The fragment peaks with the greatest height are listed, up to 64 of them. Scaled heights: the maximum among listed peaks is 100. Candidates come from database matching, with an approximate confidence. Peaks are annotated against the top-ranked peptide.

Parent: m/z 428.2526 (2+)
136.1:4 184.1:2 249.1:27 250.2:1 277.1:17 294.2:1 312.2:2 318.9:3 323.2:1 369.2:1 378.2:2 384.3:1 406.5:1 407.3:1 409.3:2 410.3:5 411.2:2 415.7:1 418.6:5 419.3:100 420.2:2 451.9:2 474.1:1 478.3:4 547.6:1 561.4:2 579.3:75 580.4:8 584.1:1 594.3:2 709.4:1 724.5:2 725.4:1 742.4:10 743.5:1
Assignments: 478.3 [y4]; 579.3 [y5 +T]; 742.4 [y6 +Y]; 277.1 [b2 +LY]; 378.2 [b3 +T]; 249.1 [a2]; 419.3 [parent-H2O++]; 136.1 [imm Y]; 580.4 [y5 isotope]; 743.5 [y6 isotope]
Proposed sequence: LYTALFK (confidence 0.99)
Theoretical neutral mass: 854.4902 Da
Bonds covered: 3 of 6
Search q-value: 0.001
Observed mass: 854.491 Da

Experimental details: Protein digestion was performed with trypsin. Peptides were fragmented with CID and the spectra were recorded on LTQ Orbitrap Velos. Low-resolution MS/MS; allow 0.5 m/z on fragment masses.